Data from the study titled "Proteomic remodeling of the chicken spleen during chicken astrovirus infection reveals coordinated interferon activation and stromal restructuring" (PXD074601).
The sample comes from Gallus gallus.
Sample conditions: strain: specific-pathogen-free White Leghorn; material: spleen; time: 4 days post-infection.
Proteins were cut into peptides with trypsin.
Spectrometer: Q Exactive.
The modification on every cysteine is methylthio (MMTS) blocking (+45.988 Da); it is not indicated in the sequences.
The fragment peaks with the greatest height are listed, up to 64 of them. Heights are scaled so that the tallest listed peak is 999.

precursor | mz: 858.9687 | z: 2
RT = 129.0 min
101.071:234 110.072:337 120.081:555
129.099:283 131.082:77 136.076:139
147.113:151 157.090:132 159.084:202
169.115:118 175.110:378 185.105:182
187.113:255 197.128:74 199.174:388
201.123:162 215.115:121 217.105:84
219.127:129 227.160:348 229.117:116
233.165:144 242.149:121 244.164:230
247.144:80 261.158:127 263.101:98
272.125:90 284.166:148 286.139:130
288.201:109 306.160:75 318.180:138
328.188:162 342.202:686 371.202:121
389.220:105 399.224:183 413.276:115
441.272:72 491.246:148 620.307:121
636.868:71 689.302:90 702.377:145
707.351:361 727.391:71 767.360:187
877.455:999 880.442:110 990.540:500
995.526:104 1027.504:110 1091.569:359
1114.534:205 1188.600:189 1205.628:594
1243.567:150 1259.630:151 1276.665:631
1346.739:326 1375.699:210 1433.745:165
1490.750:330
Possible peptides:
#1 ILDVANTLGLSNTVMR - 99%
Share of listed intensity explained: 41%
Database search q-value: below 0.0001
Protein: Golgi SNAP receptor complex member 2 (GOSR2, A0A8V1AC45)
Taxon: Gallus gallus
Neutral mass: 1715.923 Da
Order not shown by the fragments: G9-L10, S11-V14, M15-R16
Assignments:
306.160: y2
707.351: y6
877.455: y8
990.540: y9
1091.569: y10
1205.628: y11
1276.665: y12
1490.750: y14
342.202: b3
441.272: b4
727.391: b7
1188.600: y11-NH3
1259.630: y12-NH3
413.276: a4
286.139: internal DVA
328.188: internal LDV
399.224: internal LDVA